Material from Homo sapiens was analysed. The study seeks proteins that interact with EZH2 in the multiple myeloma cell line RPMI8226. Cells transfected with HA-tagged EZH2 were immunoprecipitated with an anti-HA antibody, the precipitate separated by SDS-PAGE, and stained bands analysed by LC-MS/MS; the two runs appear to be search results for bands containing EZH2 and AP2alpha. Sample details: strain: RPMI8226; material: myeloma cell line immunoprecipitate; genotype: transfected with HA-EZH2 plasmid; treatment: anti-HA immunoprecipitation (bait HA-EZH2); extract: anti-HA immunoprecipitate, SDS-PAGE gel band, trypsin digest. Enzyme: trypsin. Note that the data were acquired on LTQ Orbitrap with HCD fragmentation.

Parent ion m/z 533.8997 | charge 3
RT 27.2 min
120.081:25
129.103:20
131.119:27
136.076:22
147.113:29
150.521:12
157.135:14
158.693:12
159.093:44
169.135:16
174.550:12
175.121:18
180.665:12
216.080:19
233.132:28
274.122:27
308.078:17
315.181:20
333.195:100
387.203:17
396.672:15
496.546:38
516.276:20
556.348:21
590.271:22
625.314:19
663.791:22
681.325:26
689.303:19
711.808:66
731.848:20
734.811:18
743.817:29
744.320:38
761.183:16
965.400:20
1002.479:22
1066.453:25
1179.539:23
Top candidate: IC(+57.02)M(+15.99)LTFEHEM(+15.99)EK
Conf.: 0.99
PTMs: carbamidomethylation on C2, oxidation on M3 and oxidation on M10; Monoisotopic mass: 1598.6779 Da; Mass error: -0.4 ppm; Source protein: E3 ubiquitin-protein ligase makorin-2 (MKRN2, Q9H000); Location: 215-226
Assigned peaks: immonium F at 120.081, y1-H2O at 129.103, y1 at 147.113, b2 at 274.122, y9 2+ at 590.271, y10 2+ at 663.791, y5 at 689.303, y11-CH4SO 2+ at 711.808, y11-H2O 2+ at 734.811, y11 2+ at 743.817, y11 2+ isotope at 744.320, y7 at 965.400, y8 at 1066.453, y9 at 1179.539